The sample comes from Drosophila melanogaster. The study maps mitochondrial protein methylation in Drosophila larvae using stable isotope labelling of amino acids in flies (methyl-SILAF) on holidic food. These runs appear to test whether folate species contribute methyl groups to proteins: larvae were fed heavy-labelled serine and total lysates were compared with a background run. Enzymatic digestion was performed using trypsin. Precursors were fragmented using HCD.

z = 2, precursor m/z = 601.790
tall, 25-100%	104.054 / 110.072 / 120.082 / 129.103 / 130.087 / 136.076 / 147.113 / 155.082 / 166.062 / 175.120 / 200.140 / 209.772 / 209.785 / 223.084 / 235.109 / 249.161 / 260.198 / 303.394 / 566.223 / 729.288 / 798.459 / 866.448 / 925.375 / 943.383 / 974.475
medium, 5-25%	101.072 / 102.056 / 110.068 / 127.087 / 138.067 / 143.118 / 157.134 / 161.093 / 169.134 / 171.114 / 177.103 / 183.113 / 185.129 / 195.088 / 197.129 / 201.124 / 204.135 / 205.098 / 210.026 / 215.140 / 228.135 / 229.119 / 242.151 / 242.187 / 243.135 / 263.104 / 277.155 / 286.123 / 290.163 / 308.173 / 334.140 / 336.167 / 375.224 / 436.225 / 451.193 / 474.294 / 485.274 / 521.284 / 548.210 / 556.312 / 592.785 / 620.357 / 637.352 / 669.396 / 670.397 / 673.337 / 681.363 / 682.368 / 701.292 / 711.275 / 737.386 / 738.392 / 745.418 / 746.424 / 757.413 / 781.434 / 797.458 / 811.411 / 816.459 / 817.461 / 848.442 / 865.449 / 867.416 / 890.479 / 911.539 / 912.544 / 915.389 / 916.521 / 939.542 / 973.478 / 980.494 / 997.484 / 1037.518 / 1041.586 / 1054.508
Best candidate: [Formyl]-HGIDDYVDIK
Estimated confidence: fairly confident
Competing matches: -
Monoisotopic mass: 1201.5615 Da; Cleavages seen: 9 of 9; From protein: Succinate-semialdehyde dehydrogenase (Ssadh, Q9VBP6); Taxon: Drosophila melanogaster; Observed mass: 1201.565 Da
Identified fragments:
- imm(Y), 136.08
- imm(H), 110.07
- y1-H2O, 129.10
- y2, 260.20
- y1, 147.11
- b2, 223.08
- y1-NH3, 130.09
- b1, 166.06
- b8-H2O, 925.38
- b8, 943.38
- b5, 566.22
- b6, 729.29
- a3, 308.17
- y7, 867.42
- y3, 375.22
- y5, 637.35
- y9, 1037.52
- a8, 915.39
- a2, 195.09
- b6-H2O, 711.28
- a6, 701.29
- prec-H2O++, 592.79
- a1, 138.07
- b3, 336.17
- y2-H2O, 242.19
- y4, 474.29
- b4, 451.19
- b5-H2O, 548.21
- y8, 980.49